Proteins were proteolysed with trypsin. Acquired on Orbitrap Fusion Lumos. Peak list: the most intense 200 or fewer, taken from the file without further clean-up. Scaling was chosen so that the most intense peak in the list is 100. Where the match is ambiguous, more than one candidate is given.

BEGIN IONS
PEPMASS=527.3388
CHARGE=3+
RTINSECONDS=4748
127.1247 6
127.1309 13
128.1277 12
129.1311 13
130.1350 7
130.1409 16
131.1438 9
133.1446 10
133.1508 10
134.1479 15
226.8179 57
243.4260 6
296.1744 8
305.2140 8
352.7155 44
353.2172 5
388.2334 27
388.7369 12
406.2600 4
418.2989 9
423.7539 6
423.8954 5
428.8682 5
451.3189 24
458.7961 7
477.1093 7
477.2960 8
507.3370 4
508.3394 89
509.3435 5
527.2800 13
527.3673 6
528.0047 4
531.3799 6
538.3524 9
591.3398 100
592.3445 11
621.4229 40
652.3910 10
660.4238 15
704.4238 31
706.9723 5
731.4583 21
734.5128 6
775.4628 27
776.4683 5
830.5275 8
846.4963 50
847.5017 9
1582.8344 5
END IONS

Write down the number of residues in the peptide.
The peptide is 10 residues long.

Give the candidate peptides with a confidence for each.
- [TMTpro]-TANIAAIIGK[TMTpro]: 0.99

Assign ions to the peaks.
127.1247 → tag reporter
127.1309 → tag reporter
128.1277 → tag reporter
129.1311 → tag reporter
130.1350 → tag reporter
130.1409 → tag reporter
131.1438 → tag reporter
133.1446 → tag reporter
133.1508 → tag reporter
134.1479 → tag reporter
305.2140 → tag ion
406.2600 → b1
451.3189 → y1
477.2960 → b2
508.3394 → y2
509.3435 → y2 M+1
591.3398 → b3
592.3445 → b3 M+1
621.4229 → y3
704.4238 → b4
734.5128 → y4
775.4628 → b5
776.4683 → b5 M+1
846.4963 → b6
847.5017 → b6 M+1

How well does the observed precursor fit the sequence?
Compared with the calculated m/z (527.3391), the error amounts to -0.5 ppm.

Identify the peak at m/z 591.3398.
Peak at m/z 591.3398, assigned b3: the first 3 residues (TAN), charge 1+.

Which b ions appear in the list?
b1, b2, b3, b4, b5 and b6.

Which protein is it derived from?
Electron transfer flavoprotein subunit alpha (etfA, Q6MRQ3), residues 74 to 83.